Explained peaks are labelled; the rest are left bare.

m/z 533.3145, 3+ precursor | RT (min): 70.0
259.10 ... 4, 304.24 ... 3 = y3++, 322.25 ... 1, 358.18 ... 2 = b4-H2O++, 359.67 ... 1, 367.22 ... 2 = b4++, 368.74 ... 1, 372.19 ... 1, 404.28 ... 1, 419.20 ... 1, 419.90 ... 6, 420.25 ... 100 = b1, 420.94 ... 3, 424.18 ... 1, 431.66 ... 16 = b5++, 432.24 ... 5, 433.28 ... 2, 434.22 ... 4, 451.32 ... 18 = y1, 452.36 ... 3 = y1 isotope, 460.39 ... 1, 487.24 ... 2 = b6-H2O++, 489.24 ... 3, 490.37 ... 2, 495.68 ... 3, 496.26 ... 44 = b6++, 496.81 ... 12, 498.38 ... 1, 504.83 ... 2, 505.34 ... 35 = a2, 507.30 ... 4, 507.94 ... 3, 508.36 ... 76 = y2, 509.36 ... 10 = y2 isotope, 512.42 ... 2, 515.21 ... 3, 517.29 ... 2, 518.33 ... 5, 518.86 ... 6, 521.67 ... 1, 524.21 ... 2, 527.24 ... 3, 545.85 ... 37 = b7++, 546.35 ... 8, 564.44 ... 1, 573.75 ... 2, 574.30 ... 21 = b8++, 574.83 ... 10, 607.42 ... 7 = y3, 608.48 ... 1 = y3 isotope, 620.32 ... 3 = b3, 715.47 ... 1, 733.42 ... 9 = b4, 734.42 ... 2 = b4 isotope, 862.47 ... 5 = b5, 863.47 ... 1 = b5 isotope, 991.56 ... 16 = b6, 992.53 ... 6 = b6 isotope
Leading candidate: [+304.2071]-DLSLEEVGK[+304.2071] - 98%
Calculated mass: 1596.9220 Da
Precursor error: -0.2 ppm
Share of listed intensity explained: 79%
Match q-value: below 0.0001
Measured neutral mass: 1596.922 Da
Order not fixed by the main ion series: L2-S3

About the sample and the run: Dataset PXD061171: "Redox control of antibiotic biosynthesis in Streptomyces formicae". Sample source (organism): Streptomyces formicae. Sample conditions: material: whole-cell biomass; medium: SFM agar; time: 5 days growth. The sample was digested using trypsin. These are CID spectra acquired on Orbitrap Eclipse. The fragment scans are low resolution (about ±0.5 m/z).